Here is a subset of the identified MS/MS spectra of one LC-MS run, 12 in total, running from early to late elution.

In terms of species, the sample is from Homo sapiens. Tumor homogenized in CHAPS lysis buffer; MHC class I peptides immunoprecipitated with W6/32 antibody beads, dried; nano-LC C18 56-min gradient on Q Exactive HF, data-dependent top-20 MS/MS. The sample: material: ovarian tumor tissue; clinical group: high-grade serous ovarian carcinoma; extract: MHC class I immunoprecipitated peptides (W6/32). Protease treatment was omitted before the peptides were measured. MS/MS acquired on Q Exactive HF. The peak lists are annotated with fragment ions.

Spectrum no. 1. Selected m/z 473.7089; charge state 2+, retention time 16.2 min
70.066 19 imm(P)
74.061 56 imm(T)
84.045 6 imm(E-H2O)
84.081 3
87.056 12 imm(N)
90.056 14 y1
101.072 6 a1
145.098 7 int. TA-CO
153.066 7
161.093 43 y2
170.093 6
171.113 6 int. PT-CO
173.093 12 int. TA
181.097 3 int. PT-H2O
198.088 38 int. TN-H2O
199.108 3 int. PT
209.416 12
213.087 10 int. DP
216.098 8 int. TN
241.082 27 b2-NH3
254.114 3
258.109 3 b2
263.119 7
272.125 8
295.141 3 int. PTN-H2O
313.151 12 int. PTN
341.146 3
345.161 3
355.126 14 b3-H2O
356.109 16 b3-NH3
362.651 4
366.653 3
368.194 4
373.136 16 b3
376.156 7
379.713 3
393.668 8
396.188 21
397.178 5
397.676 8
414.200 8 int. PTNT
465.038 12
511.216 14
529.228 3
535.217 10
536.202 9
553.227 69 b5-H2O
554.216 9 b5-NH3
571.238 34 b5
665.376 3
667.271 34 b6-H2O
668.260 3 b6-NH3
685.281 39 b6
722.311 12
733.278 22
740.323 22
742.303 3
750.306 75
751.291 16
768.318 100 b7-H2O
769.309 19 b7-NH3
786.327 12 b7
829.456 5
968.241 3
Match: QEDPTNTAA, 99%
Explained intensity: 67%
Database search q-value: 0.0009
Protein match: ER membrane protein complex subunit 2 (EMC2, Q15006)
Position in protein: 115-123
Precursor neutral mass: 945.403 Da

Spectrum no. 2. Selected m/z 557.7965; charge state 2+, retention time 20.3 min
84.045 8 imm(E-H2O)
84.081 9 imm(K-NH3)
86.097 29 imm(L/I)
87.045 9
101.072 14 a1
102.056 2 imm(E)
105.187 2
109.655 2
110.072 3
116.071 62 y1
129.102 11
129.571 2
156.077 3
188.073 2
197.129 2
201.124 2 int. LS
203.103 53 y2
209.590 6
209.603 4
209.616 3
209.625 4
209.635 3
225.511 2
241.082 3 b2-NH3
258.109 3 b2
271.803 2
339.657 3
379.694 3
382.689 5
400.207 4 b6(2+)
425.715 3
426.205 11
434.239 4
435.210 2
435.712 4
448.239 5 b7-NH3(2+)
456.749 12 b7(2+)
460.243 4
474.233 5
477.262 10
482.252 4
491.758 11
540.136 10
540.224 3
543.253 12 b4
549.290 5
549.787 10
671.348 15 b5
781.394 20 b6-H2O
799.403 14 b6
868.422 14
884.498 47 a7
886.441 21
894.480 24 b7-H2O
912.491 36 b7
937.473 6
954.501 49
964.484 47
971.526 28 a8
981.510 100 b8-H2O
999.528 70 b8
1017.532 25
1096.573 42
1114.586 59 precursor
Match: QEREKQLSP, 99%
Explained intensity: 64%
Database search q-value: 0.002
Protein match: PHD finger protein 14 (PHF14, O94880)
Position in protein: 523-531
Precursor neutral mass: 1113.578 Da

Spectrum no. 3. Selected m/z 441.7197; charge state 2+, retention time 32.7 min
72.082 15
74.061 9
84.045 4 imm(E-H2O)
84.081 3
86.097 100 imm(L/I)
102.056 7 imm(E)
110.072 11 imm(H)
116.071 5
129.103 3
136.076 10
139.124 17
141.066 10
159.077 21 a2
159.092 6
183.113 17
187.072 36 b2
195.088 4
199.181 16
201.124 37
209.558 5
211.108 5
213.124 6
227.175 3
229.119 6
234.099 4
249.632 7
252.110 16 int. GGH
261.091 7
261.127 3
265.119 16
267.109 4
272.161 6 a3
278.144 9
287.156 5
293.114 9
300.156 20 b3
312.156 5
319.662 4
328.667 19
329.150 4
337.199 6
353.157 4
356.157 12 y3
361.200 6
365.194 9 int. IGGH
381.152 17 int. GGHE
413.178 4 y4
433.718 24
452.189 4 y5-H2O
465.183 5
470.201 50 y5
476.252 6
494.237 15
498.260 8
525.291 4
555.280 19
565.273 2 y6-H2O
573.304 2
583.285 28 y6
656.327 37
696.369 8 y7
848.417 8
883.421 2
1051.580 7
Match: GEIIGGHEA, 99%
Explained intensity: 45%
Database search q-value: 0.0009
Protein match: Granzyme B (GZMB, P10144)
Position in protein: 19-27
Precursor neutral mass: 881.425 Da

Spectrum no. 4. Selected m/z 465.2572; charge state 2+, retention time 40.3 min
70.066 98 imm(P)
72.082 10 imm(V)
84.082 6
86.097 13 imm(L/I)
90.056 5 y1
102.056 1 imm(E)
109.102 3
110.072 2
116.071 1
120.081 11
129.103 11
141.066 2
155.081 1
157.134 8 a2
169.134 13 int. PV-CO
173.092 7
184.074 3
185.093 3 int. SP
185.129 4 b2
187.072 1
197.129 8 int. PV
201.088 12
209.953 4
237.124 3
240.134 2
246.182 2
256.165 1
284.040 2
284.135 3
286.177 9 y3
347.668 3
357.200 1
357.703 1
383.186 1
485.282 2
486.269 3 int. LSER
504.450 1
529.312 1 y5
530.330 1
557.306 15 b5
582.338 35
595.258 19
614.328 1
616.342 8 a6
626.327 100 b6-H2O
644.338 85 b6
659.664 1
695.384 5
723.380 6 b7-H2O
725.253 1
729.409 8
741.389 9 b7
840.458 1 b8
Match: ALSERSPVA, 99%
Explained intensity: 72%
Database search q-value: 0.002
Protein match: E3 ubiquitin-protein ligase TTC3 (TTC3, P53804)
Position in protein: 1814-1822
Precursor neutral mass: 928.500 Da

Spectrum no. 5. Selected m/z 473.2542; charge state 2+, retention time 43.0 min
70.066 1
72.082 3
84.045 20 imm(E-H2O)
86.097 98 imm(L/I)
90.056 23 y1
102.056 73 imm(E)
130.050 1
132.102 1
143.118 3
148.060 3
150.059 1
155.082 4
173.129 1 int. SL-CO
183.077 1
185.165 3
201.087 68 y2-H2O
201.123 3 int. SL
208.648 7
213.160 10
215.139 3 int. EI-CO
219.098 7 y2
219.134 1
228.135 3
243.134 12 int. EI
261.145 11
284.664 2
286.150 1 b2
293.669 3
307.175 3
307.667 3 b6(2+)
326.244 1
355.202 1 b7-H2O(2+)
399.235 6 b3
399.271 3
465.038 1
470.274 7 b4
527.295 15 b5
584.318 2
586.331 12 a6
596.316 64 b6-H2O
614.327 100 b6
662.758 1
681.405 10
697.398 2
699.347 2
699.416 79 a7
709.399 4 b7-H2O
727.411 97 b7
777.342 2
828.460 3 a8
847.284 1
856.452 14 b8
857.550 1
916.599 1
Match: REIAGSLEA, 99%
Explained intensity: 89%
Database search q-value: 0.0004
Protein match: Conserved oligomeric Golgi complex subunit 2 (COG2, Q14746)
Position in protein: 391-399
Precursor neutral mass: 944.494 Da

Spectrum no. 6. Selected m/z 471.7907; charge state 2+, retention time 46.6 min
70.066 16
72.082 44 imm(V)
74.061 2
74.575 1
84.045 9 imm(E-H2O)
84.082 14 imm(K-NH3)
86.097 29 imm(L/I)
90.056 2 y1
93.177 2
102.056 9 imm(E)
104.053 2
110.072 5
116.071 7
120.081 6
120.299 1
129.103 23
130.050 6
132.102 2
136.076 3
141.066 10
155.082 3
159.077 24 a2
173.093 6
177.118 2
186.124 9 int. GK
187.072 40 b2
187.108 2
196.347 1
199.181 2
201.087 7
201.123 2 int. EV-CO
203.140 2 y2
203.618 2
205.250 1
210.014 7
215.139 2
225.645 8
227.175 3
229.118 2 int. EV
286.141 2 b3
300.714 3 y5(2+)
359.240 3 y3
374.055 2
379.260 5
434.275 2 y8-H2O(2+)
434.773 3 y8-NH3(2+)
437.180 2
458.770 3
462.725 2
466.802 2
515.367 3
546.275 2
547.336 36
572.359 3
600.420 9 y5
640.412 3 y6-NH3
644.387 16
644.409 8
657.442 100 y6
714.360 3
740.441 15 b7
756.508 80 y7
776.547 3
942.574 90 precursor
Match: GEVGKLRIA, 99%
Explained intensity: 69%
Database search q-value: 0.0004
Protein match: General transcription factor IIF subunit 2 (GTF2F2, P13984)
Position in protein: 38-46
Precursor neutral mass: 941.567 Da

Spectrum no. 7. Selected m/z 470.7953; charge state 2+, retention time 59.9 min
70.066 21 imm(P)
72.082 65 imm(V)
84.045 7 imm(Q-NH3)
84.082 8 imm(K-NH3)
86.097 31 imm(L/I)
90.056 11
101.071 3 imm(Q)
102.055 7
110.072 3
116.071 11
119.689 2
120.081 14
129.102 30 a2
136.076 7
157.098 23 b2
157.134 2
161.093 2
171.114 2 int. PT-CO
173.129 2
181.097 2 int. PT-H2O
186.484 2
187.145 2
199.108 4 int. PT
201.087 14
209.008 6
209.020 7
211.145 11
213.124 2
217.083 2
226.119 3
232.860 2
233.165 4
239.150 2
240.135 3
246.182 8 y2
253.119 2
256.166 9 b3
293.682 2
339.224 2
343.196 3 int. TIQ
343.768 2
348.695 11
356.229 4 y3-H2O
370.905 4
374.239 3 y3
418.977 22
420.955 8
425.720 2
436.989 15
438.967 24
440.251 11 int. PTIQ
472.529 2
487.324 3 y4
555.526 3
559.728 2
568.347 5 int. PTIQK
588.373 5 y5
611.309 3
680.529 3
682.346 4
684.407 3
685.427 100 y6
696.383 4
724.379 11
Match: GVVPTIQKV, 99%
Explained intensity: 58%
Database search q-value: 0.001
Protein match: Receptor for retinol uptake STRA6 (STRA6, Q9BX79)
Position in protein: 317-325
Precursor neutral mass: 939.576 Da

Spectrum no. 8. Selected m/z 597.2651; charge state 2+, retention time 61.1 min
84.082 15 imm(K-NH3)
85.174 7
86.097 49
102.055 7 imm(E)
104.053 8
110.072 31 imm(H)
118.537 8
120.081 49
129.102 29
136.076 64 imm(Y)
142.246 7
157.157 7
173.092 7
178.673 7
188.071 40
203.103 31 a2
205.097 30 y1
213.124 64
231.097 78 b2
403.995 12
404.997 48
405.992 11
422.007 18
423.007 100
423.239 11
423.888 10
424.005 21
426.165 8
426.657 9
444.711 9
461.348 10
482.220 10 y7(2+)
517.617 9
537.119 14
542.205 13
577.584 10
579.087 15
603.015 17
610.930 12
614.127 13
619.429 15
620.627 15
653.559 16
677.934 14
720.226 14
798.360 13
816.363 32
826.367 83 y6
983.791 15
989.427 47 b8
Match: TEHSQYKDW, 90%
Explained intensity: 33%
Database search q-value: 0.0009
Protein match: Tetratricopeptide repeat protein 8 (TTC8, Q8TAM2)
Position in protein: 243-251
Precursor neutral mass: 1192.516 Da

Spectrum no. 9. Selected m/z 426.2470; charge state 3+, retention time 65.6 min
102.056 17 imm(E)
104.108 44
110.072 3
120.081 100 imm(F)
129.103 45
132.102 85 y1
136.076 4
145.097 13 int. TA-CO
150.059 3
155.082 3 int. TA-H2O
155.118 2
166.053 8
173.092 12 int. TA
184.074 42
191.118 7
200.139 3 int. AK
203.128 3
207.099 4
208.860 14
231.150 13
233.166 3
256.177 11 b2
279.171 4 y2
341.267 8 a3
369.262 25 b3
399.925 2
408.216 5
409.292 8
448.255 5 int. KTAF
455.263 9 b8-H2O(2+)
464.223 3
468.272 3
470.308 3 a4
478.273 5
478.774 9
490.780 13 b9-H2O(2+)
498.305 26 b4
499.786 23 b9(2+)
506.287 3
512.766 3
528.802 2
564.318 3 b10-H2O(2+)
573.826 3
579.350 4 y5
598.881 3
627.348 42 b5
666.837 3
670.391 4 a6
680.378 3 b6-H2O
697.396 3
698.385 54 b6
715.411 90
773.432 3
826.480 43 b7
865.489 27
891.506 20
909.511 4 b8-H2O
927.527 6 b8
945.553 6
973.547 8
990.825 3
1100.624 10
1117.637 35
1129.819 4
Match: RVIEEAKTAFL, 99%
Explained intensity: 54%
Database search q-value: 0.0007
Protein match: Heme oxygenase 1 (HMOX1, P09601)
Position in protein: 198-208
Precursor neutral mass: 1275.719 Da

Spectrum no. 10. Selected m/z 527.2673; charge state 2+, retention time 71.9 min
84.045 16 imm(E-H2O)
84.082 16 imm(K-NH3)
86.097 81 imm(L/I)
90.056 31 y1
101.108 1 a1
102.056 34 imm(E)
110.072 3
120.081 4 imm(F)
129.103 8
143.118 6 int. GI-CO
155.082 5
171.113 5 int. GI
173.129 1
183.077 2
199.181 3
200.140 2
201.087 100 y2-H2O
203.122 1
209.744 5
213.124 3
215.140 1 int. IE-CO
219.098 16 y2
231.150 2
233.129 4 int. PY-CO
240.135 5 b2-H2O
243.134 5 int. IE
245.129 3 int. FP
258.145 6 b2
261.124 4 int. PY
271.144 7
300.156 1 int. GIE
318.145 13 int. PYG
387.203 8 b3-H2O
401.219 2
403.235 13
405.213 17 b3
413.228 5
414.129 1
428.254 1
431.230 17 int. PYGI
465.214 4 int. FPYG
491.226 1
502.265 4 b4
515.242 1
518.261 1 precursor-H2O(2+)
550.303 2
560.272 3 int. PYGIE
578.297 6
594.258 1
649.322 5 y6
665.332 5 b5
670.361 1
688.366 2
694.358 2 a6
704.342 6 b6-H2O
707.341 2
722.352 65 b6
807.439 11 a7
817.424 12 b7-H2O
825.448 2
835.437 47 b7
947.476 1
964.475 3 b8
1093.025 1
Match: KEFPYGIEA, 99%
Explained intensity: 87%
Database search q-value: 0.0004
Protein match: Retroelement silencing factor 1 (RESF1, Q9HCM1)
Position in protein: 1060-1068
Precursor neutral mass: 1052.520 Da

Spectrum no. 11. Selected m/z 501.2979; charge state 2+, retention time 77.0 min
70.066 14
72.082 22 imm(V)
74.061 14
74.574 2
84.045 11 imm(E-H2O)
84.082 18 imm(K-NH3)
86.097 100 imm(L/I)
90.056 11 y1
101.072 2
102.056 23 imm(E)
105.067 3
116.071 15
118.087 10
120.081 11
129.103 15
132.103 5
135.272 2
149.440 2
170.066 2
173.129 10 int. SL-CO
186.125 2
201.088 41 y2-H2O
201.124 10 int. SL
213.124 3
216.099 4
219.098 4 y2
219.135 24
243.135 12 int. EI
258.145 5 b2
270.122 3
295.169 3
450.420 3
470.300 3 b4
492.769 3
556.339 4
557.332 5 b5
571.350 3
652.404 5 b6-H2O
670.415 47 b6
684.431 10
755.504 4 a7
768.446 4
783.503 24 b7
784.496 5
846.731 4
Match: KEIVSLIEA, 98%
Explained intensity: 68%
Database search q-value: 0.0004
Protein match: Pre-mRNA cleavage complex 2 protein Pcf11 (PCF11, O94913)
Position in protein: 52-60
Precursor neutral mass: 1000.581 Da

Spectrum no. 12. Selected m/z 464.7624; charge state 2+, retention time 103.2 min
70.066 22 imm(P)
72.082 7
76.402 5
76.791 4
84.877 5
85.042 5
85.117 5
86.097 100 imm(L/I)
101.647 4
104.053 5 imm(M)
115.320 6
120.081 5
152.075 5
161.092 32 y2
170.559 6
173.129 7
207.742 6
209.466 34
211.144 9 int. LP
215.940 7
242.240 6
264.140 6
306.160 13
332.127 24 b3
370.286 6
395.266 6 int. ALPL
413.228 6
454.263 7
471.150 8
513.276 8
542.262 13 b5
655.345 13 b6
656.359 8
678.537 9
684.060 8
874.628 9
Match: MEALPLLAA, 95%
Explained intensity: 52%
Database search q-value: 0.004
Protein match: Peroxiredoxin-4 (PRDX4, Q13162)
Position in protein: 1-9
Precursor neutral mass: 927.510 Da